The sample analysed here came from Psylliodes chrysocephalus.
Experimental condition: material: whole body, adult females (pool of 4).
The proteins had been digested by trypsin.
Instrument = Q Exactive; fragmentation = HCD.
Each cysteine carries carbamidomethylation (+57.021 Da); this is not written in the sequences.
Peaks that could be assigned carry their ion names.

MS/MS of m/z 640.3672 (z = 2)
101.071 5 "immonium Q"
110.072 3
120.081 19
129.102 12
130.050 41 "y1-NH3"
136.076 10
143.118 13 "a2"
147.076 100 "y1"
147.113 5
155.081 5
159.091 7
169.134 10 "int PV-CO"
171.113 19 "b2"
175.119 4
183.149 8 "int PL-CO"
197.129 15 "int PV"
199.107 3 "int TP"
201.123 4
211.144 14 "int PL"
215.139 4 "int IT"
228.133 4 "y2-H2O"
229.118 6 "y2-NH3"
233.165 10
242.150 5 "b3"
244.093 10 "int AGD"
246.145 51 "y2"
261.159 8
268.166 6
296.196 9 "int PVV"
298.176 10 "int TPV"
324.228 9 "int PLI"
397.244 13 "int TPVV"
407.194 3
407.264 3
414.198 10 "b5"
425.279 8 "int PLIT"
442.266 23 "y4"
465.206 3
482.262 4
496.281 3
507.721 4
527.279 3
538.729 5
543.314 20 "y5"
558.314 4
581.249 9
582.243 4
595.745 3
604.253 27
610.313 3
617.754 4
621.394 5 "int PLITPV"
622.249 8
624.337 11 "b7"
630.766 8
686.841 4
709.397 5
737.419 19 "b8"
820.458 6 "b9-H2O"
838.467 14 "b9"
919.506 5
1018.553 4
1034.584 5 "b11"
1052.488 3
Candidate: GLAGDPLITPVVQ
Probability correct: 99%
Alternative assignments: none
Modified residues: none
Share of listed intensity explained: 69%
Cleavages seen: 8 of 12
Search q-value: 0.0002
Protein match: Glyoxylate reductase/hydroxypyruvate reductase (PSYICH_LOCUS36, A0A9P0CG54)
Residues whose order the peaks leave open: G1-L2, G4-D5, P6-L7, P10-V11